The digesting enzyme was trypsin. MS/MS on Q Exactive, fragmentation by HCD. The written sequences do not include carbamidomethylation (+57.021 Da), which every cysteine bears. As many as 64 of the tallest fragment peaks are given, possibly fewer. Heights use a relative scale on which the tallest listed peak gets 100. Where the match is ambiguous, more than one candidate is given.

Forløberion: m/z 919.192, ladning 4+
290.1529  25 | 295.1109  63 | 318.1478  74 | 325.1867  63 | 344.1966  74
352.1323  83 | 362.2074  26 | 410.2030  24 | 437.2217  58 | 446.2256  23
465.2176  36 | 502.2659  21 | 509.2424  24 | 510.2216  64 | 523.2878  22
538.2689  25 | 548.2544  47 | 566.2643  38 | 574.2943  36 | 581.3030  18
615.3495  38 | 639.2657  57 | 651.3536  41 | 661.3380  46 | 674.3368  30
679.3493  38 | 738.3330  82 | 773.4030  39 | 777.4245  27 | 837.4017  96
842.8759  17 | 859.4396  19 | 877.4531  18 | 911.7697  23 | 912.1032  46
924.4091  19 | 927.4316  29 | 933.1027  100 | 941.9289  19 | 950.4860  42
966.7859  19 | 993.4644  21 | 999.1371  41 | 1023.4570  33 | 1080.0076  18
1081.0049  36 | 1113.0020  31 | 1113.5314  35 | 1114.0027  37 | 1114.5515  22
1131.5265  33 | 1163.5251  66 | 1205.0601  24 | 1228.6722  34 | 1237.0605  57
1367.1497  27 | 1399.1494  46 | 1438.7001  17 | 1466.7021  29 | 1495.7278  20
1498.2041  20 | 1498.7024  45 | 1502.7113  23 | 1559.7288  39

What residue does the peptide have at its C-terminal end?
Lysine (K).

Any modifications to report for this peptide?
Yes; oxidation on M4 and oxidation on M30.

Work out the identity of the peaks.
- 933.10: y24+++
- 837.40: y7+
- 352.13: FM[+15.9949]G internal
- 738.33: y6+
- 318.15: M[+15.9949]GL internal
- 344.20: b3-H2O+
- 1163.53: y20++
- 510.22: y4+
- 325.19: PNL internal
- 295.11: FM[+15.9949] internal
- 1237.06: y21++
- 639.27: y5+
- 548.25: b5-H2O+
- 1399.15: y24++
- 661.34: b6-H2O+
- 1498.70: y26++ M+1
- 950.49: y8+
- 999.14: y26+++
- 651.35: a6+
- 773.40: y7-CH4SO+
- 1559.73: y13+
- 679.35: b6+
- 566.26: b5+
- 615.35: b6-CH4SO+
- 465.22: FM[+15.9949]GL internal
- 1081.00: y19-CH4SO++
- 1131.53: y20-CH4SO++
- 1113.00: y19++
- 674.34: y6-CH4SO+
- 1367.15: y24-CH4SO++
- 362.21: b3+
- 538.27: a5+
- 1205.06: y21-CH4SO++
- 410.20: y7-H2O++
- 509.24: b4+
- 446.23: y4-CH4SO+
- 1502.71: y12+
- 523.29: PTPNL internal
- 502.27: b5-CH4SO+
- 1498.20: y26++
- 1495.73: y13-CH4SO+
- 859.44: b8-H2O+
- 966.79: y25+++
- 877.45: b8+

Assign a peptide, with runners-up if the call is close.
LTFM[+15.9949]GLPTPNLFTGGHNYHGPYEYIVVESM[+15.9949]EK
How sure: 0.99

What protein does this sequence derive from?
Peptidase T (pepT, B5Y9V8, Coprothermobacter proteolyticus), residues 363 to 394.

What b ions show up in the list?
b3, b4, b5, b6 and b8.